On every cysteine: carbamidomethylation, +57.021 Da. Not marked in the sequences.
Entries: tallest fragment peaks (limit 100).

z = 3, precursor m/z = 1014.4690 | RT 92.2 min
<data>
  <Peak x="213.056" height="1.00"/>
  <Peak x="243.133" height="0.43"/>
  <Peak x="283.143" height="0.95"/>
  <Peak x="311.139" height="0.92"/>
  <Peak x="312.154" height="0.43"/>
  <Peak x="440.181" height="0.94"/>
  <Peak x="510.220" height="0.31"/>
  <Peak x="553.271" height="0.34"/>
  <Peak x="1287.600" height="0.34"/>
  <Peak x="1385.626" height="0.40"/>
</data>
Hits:
- YFELYDAQQSPVDTPPAEDAAKGEGTEL (0.60)
Neutral mass: 3040.385 Da
Fragment assignments: 243.13 [y2-H2O], 283.14 [a2], 311.14 [b2], 312.15 [internal PVD], 440.18 [b3], 510.22 [internal PPAED], 553.27 [b4], 1287.60 [y13]

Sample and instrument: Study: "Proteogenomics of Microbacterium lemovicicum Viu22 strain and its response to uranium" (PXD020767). Sample from Microbacterium sp. LEw-1055. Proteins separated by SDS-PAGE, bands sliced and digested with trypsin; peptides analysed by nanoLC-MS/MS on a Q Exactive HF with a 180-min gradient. Sample conditions: strain: Viu22. Enzymatic digestion was performed using trypsin. The peptides were measured on Q Exactive HF.